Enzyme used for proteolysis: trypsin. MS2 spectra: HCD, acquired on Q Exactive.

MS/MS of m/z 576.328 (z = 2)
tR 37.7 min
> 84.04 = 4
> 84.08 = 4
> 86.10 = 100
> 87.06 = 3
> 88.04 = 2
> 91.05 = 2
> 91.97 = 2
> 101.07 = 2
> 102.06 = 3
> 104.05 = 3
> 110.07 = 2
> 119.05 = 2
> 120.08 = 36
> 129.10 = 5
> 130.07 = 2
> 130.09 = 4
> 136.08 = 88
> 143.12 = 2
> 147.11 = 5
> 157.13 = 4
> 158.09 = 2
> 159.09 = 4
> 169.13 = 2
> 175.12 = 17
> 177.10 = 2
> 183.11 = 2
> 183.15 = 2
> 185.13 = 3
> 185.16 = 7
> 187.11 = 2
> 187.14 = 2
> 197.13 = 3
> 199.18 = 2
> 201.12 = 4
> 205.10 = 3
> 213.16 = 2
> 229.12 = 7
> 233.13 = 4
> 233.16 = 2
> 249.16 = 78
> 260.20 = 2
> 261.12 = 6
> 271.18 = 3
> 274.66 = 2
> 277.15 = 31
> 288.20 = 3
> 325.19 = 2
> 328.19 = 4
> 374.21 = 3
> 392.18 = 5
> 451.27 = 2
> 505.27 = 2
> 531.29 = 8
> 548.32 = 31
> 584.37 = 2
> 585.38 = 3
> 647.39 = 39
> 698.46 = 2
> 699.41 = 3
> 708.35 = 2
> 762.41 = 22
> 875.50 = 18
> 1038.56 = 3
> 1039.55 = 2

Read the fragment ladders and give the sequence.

The precursor sits at m/z 576.328 with charge 2+, so the neutral mass is 1150.641 Da.

y series, read from the C-terminus, starting from water plus a proton (19.018):
y1 175.12: +156.10 = R
y2 288.20: +113.08 = L/I
y3 451.27: +163.07 = Y
y4 548.32: +97.05 = P
y5 647.39: +99.07 = V
y6 762.41: +115.02 = D
y7 875.50: +113.09 = L/I
y8 1038.56: +163.06 = Y
Last y ion to MH+: 113.09 = L/I

b series, read from the N-terminus, beginning at a proton (1.007):
b2 277.15: +276.14 = a gap that fits L/I + Y (order open)
b4 505.27: +228.12 = a gap that fits D + L/I, or E + V (order open)

The match is the peptide LYIDVPYLR. Its calculated mass is 1150.639 Da. Note that the steps do not separate L from I.

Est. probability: 99%
Labelled peaks:
- 175.12: y1
- 288.20: y2
- 451.27: y3
- 548.32: y4
- 274.66: y4^2
- 647.39: y5
- 762.41: y6
- 875.50: y7
- 1038.56: y8
- 277.15: b2
- 505.27: b4
- 158.09: y1-17
- 271.18: y2-17
- 531.29: y4-17
- 249.16: a2
- 169.13: internal VP-28
- 197.13: internal VP
- 201.12: internal ID-28
- 229.12: internal ID
- 233.13: internal PY-28
- 261.12: internal PY
- 328.19: internal IDV
- 374.21: internal PYL
- 392.18: internal YID
- 86.10: L/I immonium
- 88.04: D immonium
- 136.08: Y immonium